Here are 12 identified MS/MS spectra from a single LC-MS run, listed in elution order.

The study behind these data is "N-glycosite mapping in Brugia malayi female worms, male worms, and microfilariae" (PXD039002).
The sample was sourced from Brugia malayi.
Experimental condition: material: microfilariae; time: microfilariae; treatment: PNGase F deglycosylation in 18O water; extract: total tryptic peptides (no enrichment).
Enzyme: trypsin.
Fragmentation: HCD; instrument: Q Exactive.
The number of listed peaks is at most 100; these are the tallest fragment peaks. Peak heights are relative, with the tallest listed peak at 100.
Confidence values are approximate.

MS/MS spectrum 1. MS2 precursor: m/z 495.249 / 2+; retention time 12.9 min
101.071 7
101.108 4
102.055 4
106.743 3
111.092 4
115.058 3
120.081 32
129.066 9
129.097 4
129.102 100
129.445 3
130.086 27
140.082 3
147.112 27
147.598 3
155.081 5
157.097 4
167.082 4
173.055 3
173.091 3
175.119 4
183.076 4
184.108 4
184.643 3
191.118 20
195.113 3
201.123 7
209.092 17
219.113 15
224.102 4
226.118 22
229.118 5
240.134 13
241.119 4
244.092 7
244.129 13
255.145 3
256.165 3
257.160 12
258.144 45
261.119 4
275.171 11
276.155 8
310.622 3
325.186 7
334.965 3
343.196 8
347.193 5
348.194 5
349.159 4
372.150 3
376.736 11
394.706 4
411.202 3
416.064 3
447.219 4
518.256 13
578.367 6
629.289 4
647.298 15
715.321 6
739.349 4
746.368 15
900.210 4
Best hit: DKVEAGDQK (almost certain)
Chemical formula: C40H68N12O17
Bonds covered: 6 of 8
Peak assignments: y1 at 147.112 | y2 at 275.171 | y4 at 447.219 | y5 at 518.256 | y6 at 647.298 | y7 at 746.368 | b2 at 244.129 | b3 at 343.196 | b7 at 715.321 | y1-H2O at 129.102 | y1-NH3 at 130.086 | y2-H2O at 257.160 | y2-NH3 at 258.144 | y6-H2O at 629.289 | b2-H2O at 226.118 | b3-H2O at 325.186 | b7-H2O 2+ at 349.159 | int. AGD at 244.092 | int. AGDQ at 372.150 | imm Q at 101.071 | imm K at 101.108 | imm E at 102.055

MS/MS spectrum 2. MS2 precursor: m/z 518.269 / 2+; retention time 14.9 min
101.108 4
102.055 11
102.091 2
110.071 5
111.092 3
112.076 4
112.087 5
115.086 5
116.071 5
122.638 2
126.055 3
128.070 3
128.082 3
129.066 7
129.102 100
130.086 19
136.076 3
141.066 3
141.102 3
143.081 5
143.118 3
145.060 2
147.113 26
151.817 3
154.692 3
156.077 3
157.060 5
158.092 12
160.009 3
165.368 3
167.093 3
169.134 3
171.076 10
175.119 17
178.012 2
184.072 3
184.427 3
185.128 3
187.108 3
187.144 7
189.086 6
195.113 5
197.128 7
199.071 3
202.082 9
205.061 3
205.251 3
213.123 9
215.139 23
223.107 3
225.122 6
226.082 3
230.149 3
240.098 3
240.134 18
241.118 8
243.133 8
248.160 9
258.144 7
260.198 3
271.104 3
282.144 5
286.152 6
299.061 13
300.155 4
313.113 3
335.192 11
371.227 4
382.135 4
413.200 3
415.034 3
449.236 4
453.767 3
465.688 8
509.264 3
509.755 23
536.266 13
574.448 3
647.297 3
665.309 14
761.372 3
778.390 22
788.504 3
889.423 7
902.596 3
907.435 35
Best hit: KELESNSTK (almost certain)
Chemical formula: C42H74N12O18
Bonds covered: 8 of 8
Peak assignments: y1 at 147.113 | y2 at 248.160 | y3 at 335.192 | y4 at 449.236 | y4 2+ at 225.122 | y5 at 536.266 | y6 at 665.309 | y7 at 778.390 | y8 at 907.435 | b2 at 258.144 | b3 at 371.227 | b8 at 889.423 | y1-H2O at 129.102 | y1-NH3 at 130.086 | y6-H2O at 647.297 | y7-NH3 at 761.372 | b2-H2O at 240.134 | b2-NH3 at 241.118 | a1 at 101.108 | a2 at 230.149 | prec-H2O 2+ at 509.264 | prec-NH3 2+ at 509.755 | imm E at 102.055

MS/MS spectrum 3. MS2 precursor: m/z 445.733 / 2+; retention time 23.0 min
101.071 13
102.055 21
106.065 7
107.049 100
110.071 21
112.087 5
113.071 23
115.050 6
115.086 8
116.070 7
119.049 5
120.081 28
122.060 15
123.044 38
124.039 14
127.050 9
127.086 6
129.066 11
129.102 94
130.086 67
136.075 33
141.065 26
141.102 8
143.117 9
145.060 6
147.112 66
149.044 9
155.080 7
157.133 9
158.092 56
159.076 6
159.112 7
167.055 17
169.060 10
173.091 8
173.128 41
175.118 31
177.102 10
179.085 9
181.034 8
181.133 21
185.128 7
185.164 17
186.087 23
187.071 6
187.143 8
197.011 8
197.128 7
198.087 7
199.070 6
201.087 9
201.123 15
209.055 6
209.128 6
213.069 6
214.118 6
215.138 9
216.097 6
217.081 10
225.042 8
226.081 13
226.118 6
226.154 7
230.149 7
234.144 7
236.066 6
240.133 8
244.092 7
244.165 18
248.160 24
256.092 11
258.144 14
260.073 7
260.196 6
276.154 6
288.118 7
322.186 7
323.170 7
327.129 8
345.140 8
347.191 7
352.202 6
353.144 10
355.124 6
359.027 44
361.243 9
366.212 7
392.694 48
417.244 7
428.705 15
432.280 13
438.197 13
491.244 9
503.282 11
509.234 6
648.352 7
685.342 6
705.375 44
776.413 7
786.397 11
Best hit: NAGSEALTK (almost certain)
Chemical formula: C36H63N11O15
Bonds covered: 7 of 8
Peak assignments: y1 at 147.112 | y2 at 248.160 | y3 at 361.243 | y4 at 432.280 | y6 at 648.352 | y7 at 705.375 | y8 at 776.413 | b2 at 186.087 | y1-H2O at 129.102 | y1-NH3 at 130.086 | y2-H2O at 230.149 | b2-NH3 at 169.060 | b3-NH3 at 226.081 | a2 at 158.092 | int. AGS-H2O at 198.087 | int. AGS at 216.097 | int. SEA at 288.118 | int. AGSE at 345.140 | imm E at 102.055

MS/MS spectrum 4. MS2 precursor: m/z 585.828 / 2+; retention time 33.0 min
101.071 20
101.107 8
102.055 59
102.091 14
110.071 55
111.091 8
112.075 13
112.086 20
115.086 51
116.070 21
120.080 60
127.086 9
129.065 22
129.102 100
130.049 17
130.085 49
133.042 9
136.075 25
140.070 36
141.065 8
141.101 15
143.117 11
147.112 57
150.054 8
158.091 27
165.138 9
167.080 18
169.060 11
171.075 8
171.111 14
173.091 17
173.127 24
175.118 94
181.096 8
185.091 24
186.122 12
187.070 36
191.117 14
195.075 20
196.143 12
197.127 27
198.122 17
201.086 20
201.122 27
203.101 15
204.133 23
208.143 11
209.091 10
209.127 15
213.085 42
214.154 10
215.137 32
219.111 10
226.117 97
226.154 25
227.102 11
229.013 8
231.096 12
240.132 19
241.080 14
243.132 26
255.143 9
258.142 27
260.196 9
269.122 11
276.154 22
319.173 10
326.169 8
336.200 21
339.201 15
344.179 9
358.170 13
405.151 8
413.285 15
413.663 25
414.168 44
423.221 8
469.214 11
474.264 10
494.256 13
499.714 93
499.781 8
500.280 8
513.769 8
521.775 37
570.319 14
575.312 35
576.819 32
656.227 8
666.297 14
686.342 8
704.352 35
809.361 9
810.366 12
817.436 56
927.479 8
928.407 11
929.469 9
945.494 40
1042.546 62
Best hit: KPQIETVAER (almost certain)
Chemical formula: C50H87N15O17
Bonds covered: 7 of 9
Peak assignments: y1 at 175.118 | y4 at 474.264 | y5 at 575.312 | y6 at 704.352 | y7 at 817.436 | y8 at 945.494 | y9 at 1042.546 | y9 2+ at 521.775 | b2 at 226.154 | y1-NH3 at 158.091 | y3-NH3 at 358.170 | y6-H2O at 686.342 | y8-H2O at 927.479 | b2-H2O at 208.143 | b2-NH3 at 209.127 | b3-H2O at 336.200 | a1 at 101.107 | prec-H2O 2+ at 576.819 | int. IET-H2O at 326.169 | int. PQI at 339.201 | int. IET at 344.179 | imm Q at 101.071 | imm E at 102.055 | imm R-NH3 at 112.086

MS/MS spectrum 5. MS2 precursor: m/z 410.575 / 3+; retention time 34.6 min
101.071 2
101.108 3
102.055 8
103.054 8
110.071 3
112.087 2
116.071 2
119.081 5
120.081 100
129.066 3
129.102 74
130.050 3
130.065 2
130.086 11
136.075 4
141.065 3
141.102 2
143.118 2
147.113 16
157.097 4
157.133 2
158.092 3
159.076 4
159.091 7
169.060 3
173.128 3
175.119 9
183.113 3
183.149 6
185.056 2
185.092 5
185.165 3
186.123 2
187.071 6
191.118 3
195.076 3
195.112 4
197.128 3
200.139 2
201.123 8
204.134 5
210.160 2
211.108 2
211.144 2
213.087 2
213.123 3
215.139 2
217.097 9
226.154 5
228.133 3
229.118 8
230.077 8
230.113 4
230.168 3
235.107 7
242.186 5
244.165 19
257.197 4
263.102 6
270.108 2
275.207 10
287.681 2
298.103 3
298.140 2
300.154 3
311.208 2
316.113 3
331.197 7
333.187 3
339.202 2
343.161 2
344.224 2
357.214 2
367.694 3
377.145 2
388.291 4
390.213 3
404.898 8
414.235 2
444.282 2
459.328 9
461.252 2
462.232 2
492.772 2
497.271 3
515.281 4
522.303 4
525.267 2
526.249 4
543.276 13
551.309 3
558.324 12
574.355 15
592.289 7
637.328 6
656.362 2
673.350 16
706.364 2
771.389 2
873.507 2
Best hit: KVEGEIDALKK (almost certain)
Chemical formula: C54H96N14O18
Bonds covered: 9 of 10
Peak assignments: y1 at 147.113 | y2 at 275.207 | y3 at 388.291 | y4 at 459.328 | y4 2+ at 230.168 | y5 at 574.355 | y5 2+ at 287.681 | y6 2+ at 344.224 | y8 at 873.507 | y10 2+ at 551.309 | b3 at 357.214 | b4 at 414.235 | b5 at 543.276 | b6 at 656.362 | b7 at 771.389 | y1-H2O at 129.102 | y1-NH3 at 130.086 | y2-H2O at 257.197 | y9-H2O 2+ at 492.772 | b2-H2O at 210.160 | b2-NH3 at 211.144 | b3-H2O at 339.202 | b5-H2O at 525.267 | b5-NH3 at 526.249 | a1 at 101.108 | a5 at 515.281 | prec-NH3 3+ at 404.898 | int. EGE-H2O at 298.103 | int. GEI at 300.154 | int. EGE at 316.113 | imm E at 102.055

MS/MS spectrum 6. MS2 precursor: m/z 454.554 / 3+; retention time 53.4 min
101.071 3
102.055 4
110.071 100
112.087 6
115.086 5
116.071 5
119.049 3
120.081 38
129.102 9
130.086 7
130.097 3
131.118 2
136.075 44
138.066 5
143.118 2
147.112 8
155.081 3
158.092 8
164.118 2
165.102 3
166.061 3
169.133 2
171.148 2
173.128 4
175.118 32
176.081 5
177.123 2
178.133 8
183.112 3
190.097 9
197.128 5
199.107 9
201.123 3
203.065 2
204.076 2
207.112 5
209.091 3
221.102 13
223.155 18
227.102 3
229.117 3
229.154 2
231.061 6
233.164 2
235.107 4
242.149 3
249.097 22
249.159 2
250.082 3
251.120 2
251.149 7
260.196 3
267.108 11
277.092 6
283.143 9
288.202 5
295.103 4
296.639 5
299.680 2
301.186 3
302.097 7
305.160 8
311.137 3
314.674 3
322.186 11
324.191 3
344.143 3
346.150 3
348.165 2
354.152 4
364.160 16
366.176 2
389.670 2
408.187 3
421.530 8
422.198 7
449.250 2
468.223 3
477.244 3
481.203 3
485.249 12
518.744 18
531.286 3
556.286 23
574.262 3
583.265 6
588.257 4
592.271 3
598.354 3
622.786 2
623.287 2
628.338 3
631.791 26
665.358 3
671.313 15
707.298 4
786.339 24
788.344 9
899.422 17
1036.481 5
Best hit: VPEHIDDAYFR (almost certain)
Chemical formula: C62H88N16O19
Bonds covered: 10 of 10
Peak assignments: y1 at 175.118 | y2 at 322.186 | y3 at 485.249 | y4 at 556.286 | y5 at 671.313 | y6 at 786.339 | y7 at 899.422 | y8 at 1036.481 | y8 2+ at 518.744 | y9 2+ at 583.265 | y10 2+ at 631.791 | y10 3+ at 421.530 | b2 at 197.128 | y1-NH3 at 158.092 | y2-NH3 at 305.160 | y3-NH3 at 468.223 | y9-H2O 2+ at 574.262 | y10-H2O 2+ at 622.786 | a2 at 169.133 | int. PE-CO at 199.107 | int. ID-CO at 201.123 | int. DD-CO at 203.065 | int. AY-CO at 207.112 | int. PE-H2O at 209.091 | int. HI-CO at 223.155 | int. PE at 227.102 | int. ID at 229.117 | int. DD at 231.061 | int. AY at 235.107 | int. EH-H2O at 249.097 | int. HI at 251.149 | int. EH at 267.108 | int. YF-CO at 283.143 | int. DDA at 302.097 | int. YF at 311.137 | int. IDD at 344.143 | int. PEH-H2O at 346.150 | int. PEH at 364.160 | int. HID at 366.176 | int. PEHI at 477.244 | int. HIDD at 481.203 | int. PEHID at 592.271 | int. PEHIDD at 707.298 | imm E at 102.055 | imm H at 110.071 | imm R-NH3 at 112.087 | imm F at 120.081 | imm Y at 136.075 | y10-H2O 2+ isotope at 623.287

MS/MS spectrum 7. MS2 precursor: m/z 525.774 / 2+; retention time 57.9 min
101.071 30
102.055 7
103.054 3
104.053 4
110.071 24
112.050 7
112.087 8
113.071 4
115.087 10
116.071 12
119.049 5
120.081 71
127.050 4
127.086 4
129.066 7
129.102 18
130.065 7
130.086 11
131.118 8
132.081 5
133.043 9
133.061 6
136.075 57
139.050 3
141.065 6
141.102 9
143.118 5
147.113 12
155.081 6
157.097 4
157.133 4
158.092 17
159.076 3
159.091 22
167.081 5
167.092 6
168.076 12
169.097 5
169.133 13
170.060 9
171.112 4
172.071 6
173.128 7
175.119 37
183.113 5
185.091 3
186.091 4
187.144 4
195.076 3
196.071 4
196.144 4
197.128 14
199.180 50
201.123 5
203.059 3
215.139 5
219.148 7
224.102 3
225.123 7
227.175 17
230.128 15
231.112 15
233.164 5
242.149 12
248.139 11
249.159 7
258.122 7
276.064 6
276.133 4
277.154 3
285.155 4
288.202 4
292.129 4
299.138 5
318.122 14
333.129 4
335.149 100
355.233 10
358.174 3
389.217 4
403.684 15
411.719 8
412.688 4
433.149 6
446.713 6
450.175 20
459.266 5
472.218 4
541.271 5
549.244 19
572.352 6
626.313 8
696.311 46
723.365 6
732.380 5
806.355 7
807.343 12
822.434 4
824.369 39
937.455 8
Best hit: ILQFVDC[+57.0215]R (almost certain)
Chemical formula: C46H75N13O13S
Bonds covered: 7 of 7
Peak assignments: y1 at 175.119 | y2 at 335.149 | y3 at 450.175 | y4 at 549.244 | y5 at 696.311 | y6 at 824.369 | y6 2+ at 412.688 | y7 at 937.455 | b2 at 227.175 | b3 at 355.233 | y1-NH3 at 158.092 | y2-NH3 at 318.122 | y3-NH3 at 433.149 | y6-H2O at 806.355 | y6-NH3 at 807.343 | y6-H2O 2+ at 403.684 | a2 at 199.180 | int. LQ at 242.149 | int. QF-CO at 248.139 | int. DC[+57.0215] at 276.064 | int. QF at 276.133 | int. LQF at 389.217 | imm Q at 101.071 | imm R-NH3 at 112.087 | imm F at 120.081 | imm C(cam) at 133.043

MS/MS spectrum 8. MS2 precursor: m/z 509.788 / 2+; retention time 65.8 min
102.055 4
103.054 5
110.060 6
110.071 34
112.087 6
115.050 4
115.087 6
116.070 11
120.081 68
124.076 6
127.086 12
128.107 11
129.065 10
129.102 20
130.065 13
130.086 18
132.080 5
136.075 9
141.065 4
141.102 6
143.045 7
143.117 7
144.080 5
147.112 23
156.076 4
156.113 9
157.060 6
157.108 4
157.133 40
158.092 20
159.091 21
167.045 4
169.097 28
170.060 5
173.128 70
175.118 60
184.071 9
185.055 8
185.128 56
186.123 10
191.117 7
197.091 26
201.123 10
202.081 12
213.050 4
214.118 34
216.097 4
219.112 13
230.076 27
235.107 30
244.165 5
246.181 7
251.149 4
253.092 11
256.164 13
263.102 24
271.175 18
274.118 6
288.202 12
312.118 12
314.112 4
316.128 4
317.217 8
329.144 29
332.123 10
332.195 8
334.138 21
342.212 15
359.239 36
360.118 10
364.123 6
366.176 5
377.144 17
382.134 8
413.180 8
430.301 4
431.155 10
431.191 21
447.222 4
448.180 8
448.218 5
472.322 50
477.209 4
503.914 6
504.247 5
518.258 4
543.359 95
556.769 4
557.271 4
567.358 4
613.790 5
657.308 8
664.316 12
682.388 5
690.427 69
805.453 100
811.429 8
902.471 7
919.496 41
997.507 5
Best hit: VNDFALAIR (almost certain)
Chemical formula: C46H75N13O13
Bonds covered: 8 of 8
Peak assignments: y1 at 175.118 | y2 at 288.202 | y3 at 359.239 | y4 at 472.322 | y5 at 543.359 | y6 at 690.427 | y7 at 805.453 | y8 at 919.496 | b2 at 214.118 | b3 at 329.144 | y1-H2O at 157.108 | y1-NH3 at 158.092 | y2-NH3 at 271.175 | y3-NH3 at 342.212 | y8-NH3 at 902.471 | b2-NH3 at 197.091 | b3-NH3 at 312.118 | a2 at 186.123 | int. AL-CO at 157.133 | int. AL at 185.128 | int. FA-CO at 191.117 | int. ND-CO at 202.081 | int. FA at 219.112 | int. ND at 230.076 | int. DF-CO at 235.107 | int. ALA at 256.164 | int. DF at 263.102 | int. FAL at 332.195 | int. DFA at 334.138 | int. NDF at 377.144 | int. DFAL at 447.222 | int. NDFA at 448.180 | imm R-NH3 at 112.087 | imm F at 120.081

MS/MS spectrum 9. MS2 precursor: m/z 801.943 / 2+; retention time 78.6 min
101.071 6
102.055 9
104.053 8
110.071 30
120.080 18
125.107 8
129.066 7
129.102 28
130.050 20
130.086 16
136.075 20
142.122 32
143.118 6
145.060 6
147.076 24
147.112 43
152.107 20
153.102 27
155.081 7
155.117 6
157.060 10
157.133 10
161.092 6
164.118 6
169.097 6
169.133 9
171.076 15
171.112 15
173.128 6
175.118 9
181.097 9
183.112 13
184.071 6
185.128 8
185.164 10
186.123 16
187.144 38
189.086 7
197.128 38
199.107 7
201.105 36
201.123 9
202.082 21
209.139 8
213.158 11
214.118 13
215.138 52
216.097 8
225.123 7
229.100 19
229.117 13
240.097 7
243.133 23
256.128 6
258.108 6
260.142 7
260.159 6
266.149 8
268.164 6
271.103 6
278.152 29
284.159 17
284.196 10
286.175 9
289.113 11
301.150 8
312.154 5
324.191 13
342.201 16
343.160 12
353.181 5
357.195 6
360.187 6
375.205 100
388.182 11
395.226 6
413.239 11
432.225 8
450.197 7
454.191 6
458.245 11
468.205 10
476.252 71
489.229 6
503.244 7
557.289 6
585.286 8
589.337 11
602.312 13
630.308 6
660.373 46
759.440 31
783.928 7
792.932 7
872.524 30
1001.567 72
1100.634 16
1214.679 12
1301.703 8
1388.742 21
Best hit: LTSSNVELVAITPMK (almost certain)
Chemical formula: C70H123N17O23S
Bonds covered: 13 of 14
Peak assignments: y1 at 147.112 | y2 at 278.152 | y3 at 375.205 | y4 at 476.252 | y5 at 589.337 | y6 at 660.373 | y7 at 759.440 | y8 at 872.524 | y9 at 1001.567 | y10 at 1100.634 | y11 at 1214.679 | y12 at 1301.703 | y13 at 1388.742 | b2 at 215.138 | b5 at 503.244 | b6 at 602.312 | y1-H2O at 129.102 | y1-NH3 at 130.086 | y2-H2O at 260.142 | y3-H2O at 357.195 | y4-H2O at 458.245 | b2-H2O at 197.128 | b3-H2O at 284.159 | b6-NH3 at 585.286 | a2 at 187.144 | prec-H2O 2+ at 792.932 | int. VA-CO at 143.118 | int. AI-CO at 157.133 | int. TS-CO at 161.092 | int. TS-H2O at 171.076 | int. VA at 171.112 | int. TP-H2O at 181.097 | int. SN-H2O at 184.071 | int. AI at 185.128 | int. LV-CO at 185.164 | int. NV-CO at 186.123 | int. TS at 189.086 | int. TP at 199.107 | int. PM-CO at 201.105 | int. VE-CO at 201.123 | int. SN at 202.082 | int. LV at 213.158 | int. NV at 214.118 | int. EL-H2O at 225.123 | int. PM at 229.100 | int. VE at 229.117 | int. EL at 243.133 | int. AIT-H2O at 268.164 | int. SSN-H2O at 271.103 | int. LVA at 284.196 | int. AIT at 286.175 | int. SSN at 289.113 | int. SNV at 301.150 | int. VEL-H2O at 324.191 | int. VEL at 342.201 | int. NVE at 343.160 | int. SSNV at 388.182 | int. ELVA at 413.239 | imm E at 102.055 | imm M at 104.053

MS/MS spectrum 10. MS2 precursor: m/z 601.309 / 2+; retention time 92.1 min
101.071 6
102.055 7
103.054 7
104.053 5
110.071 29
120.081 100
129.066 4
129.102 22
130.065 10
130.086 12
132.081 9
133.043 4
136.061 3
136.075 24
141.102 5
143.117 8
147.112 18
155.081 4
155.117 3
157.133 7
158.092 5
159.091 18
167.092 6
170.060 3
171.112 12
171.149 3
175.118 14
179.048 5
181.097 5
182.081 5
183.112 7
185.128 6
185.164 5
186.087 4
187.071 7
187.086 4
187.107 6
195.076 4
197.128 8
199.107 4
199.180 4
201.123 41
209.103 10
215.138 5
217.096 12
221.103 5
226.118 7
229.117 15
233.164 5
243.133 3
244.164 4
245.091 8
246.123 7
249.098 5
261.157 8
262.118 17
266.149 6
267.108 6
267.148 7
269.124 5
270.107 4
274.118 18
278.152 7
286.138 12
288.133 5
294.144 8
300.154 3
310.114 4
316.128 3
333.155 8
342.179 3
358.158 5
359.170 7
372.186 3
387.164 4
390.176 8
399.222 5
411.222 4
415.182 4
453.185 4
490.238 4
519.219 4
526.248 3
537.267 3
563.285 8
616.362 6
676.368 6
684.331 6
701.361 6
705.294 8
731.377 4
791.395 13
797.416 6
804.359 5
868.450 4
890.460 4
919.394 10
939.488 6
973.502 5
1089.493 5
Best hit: [-17.0265]-QTVVDIGEVMK (highly likely)
Chemical formula: C52H88N12O18S
Bonds covered: 6 of 10
Peak assignments: y1 at 147.112 | y2 at 278.152 | y5 at 563.285 | y6 at 676.368 | y7 at 791.395 | y8 at 890.460 | b4 at 411.222 | b5 at 526.248 | y1-H2O at 129.102 | y1-NH3 at 130.086 | b2-H2O at 195.076 | b3-H2O at 294.144 | imm Q at 101.071 | imm E at 102.055 | imm M at 104.053

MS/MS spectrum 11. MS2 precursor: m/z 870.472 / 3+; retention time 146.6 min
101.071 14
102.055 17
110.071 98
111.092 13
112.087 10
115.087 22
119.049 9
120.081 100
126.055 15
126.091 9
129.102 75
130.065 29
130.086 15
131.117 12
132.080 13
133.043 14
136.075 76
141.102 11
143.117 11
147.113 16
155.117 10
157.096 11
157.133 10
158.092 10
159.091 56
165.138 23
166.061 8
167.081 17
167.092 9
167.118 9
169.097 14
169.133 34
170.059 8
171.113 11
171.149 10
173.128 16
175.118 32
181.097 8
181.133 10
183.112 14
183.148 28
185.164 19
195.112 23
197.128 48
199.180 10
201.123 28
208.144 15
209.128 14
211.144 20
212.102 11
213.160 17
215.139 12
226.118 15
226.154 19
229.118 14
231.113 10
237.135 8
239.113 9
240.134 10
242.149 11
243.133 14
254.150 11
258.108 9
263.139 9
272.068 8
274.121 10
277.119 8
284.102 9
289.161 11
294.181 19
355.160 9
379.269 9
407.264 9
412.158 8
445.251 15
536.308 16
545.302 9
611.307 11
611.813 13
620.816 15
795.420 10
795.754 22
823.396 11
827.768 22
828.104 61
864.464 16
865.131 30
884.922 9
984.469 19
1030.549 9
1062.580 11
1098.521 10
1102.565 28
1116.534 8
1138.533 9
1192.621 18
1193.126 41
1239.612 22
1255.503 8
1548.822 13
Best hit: KPPPVLEWNPLVHTEWQLGVGGR (highly likely)
Chemical formula: C122H185N33O31
Bonds covered: 8 of 22
Peak assignments: y1 at 175.118 | y3 at 289.161 | y5 at 445.251 | y10 at 1102.565 | y11 at 1239.612 | y14 at 1548.822 | y21 2+ at 1192.621 | y21 3+ at 795.420 | y22 3+ at 827.768 | b2 at 226.154 | y1-NH3 at 158.092 | y11-H2O 2+ at 611.307 | b2-H2O at 208.144 | b2-NH3 at 209.128 | prec-H2O 3+ at 864.464 | int. PPV at 294.181 | int. PPVL at 407.264 | int. PPVLE at 536.308 | imm Q at 101.071 | imm E at 102.055 | imm H at 110.071 | imm R-NH3 at 112.087 | imm W at 159.091 | y11-H2O 2+ isotope at 611.813 | y21 3+ isotope at 795.754 | y22 3+ isotope at 828.104 | y21 2+ isotope at 1193.126

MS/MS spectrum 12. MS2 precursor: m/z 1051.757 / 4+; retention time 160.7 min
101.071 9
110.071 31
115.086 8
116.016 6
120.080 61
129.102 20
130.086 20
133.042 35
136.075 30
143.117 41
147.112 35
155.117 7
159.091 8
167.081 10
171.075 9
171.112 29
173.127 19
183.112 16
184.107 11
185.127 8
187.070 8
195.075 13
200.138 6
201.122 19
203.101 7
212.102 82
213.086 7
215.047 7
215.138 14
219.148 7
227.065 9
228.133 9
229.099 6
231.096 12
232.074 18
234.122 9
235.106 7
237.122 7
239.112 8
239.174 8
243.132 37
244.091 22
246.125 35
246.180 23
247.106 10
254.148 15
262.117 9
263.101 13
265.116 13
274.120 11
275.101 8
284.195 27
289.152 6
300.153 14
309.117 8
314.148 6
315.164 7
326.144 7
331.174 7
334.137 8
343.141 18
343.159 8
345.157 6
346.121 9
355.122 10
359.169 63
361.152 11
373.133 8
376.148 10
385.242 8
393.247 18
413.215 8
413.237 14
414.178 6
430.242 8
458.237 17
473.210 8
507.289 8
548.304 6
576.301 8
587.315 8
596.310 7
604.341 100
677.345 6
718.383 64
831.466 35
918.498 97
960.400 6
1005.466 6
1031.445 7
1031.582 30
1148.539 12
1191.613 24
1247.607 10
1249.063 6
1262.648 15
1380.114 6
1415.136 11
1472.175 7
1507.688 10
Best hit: GILEYTEDQVVSTDFTGDTHSSIFDALAC[+57.0215]ISLNPNFVK (almost certain)
Chemical formula: C186H283N45O64S
Bonds covered: 19 of 37
Peak assignments: y1 at 147.112 | y2 at 246.180 | y3 at 393.247 | y4 at 507.289 | y4 2+ at 254.148 | y5 at 604.341 | y6 at 718.383 | y7 at 831.466 | y8 at 918.498 | y9 at 1031.582 | y10 at 1191.613 | y10 2+ at 596.310 | y11 at 1262.648 | b2 at 171.112 | b3 at 284.195 | b4 at 413.237 | b5 at 576.301 | b6 at 677.345 | b10 at 1148.539 | b11 at 1247.607 | b26 2+ at 1415.136 | y1-H2O at 129.102 | y1-NH3 at 130.086 | y5-NH3 at 587.315 | a2 at 143.117 | a4 at 385.242 | a5 at 548.304 | int. SI-CO at 173.127 | int. SI-H2O at 183.112 | int. NP-CO at 184.107 | int. AL at 185.127 | int. DA at 187.070 | int. QV-CO at 200.138 | int. SI at 201.122 | int. TE-CO at 203.101 | int. NP at 212.102 | int. TE-H2O at 213.086 | int. LE-CO at 215.138 | int. QV at 228.133 | int. TE at 231.096 | int. AC[+57.0215] at 232.074 | int. NF-CO at 234.122 | int. DF-CO at 235.106 | int. YT-CO at 237.122 | int. TH at 239.112 | int. LE at 243.132 | int. DQ at 244.091 | int. C[+57.0215]I-CO at 246.125 | int. YT-H2O at 247.106 | int. NF at 262.117 | int. DF at 263.101 | int. YT at 265.116 | int. C[+57.0215]I at 274.120 | int. DAL at 300.153 | int. SLN at 315.164 | int. THS at 326.144 | int. FDA at 334.137 | int. C[+57.0215]IS-H2O at 343.141 | int. DQV at 343.159 | int. LAC[+57.0215] at 345.157 | int. TED at 346.121 | int. EDQ-H2O at 355.122 | int. PNF at 359.169 | int. C[+57.0215]IS at 361.152 | int. EDQ at 373.133 | int. LAC[+57.0215]I at 458.237 | int. NPNF at 473.210 | imm Q at 101.071 | imm H at 110.071 | imm F at 120.080 | imm C(cam) at 133.042 | imm Y at 136.075